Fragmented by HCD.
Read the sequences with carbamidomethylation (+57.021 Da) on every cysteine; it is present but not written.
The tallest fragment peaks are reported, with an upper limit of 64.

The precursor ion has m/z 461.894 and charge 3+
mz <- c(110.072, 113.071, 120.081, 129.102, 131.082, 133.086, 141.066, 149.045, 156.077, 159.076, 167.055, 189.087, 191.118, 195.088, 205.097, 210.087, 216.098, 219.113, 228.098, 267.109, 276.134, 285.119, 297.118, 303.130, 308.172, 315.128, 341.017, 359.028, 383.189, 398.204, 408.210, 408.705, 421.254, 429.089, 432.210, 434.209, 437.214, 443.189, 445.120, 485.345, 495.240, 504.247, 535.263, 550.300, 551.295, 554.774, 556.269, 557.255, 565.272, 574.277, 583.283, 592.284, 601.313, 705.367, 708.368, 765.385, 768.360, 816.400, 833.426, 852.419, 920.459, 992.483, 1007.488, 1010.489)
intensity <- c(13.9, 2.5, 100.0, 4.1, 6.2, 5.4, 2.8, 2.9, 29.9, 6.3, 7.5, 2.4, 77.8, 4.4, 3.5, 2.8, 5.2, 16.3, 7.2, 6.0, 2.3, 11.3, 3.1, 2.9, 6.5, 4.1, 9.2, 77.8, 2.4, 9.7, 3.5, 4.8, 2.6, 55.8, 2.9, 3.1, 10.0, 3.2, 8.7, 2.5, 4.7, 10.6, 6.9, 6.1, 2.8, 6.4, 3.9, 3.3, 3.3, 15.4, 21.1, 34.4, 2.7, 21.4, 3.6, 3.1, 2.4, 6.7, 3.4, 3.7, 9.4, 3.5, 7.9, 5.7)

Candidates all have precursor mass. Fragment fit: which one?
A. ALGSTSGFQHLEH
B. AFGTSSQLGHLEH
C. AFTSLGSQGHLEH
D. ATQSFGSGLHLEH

Option B, AFGTSSQLGHLEH.

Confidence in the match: 99%
Fragment ions: 110.072 imm H, 120.081 imm F, 131.082 internal GT-CO, 141.066 internal GT-H2O, 156.077 y1, 159.076 internal GT, 189.087 internal TS, 191.118 a2, 195.088 internal GH, 205.097 internal FG, 216.098 internal SQ, 219.113 b2, 267.109 y2-H2O, 276.134 b3, 285.119 y2, 303.130 internal SSQ, 308.172 internal LGH, 398.204 y3, 408.210 y7-H2O²⁺, 408.705 y7-NH3²⁺, 421.254 internal LGHL, 437.214 internal GHLE, 495.240 y9-H2O²⁺, 504.247 y9²⁺, 535.263 y4, 554.774 y10²⁺, 574.277 y5-H2O, 583.283 y11²⁺, 592.284 y5, 705.367 y6, 816.400 y7-NH3, 833.426 y7, 920.459 y8, 1007.488 y9